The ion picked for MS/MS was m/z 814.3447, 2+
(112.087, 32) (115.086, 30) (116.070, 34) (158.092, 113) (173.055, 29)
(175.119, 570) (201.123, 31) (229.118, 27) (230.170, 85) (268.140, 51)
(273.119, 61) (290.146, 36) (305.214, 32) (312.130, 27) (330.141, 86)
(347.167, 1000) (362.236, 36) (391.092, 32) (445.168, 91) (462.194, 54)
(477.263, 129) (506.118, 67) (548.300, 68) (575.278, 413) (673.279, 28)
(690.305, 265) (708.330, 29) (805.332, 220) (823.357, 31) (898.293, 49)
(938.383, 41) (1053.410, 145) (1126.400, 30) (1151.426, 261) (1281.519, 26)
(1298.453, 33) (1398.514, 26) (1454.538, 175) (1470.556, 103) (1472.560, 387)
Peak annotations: 175.119 is y1; 290.146 is y2; 347.167 is y3; 462.194 is y4; 575.278 is y5; 690.305 is y6; 805.332 is y7; 1151.426 is y10; 362.236 is b1; 477.263 is b2; 548.300 is b3; 708.330 is b4; 823.357 is b5; 938.383 is b6; 1053.410 is b7; 1281.519 is b9; 158.092 is y1-NH3; 273.119 is y2-NH3; 330.141 is y3-NH3; 445.168 is y4-NH3; 673.279 is y6-NH3; 173.055 is int DG; 201.123 is int DI-CO; 229.118 is int DI; 391.092 is int C[+57.0215]DD; 506.118 is int C[+57.0215]DDD; 112.087 is imm. R-NH3; 305.214 is cleaved tag
Assignment: [+304.2071]-GDAC[+57.0215]DDDIDGDR 99%
Molecular formula: C56[13C]7H99N17[15N]2O29S
Intensity explained: 79%
Backbone bonds with an ion: 11 of 11
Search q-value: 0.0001
Measured neutral mass: 1626.675 Da

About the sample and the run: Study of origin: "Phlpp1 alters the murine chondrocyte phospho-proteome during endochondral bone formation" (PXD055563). Sample organism: Mus musculus. Proteolysis: trypsin. Instrument | Orbitrap Fusion Lumos.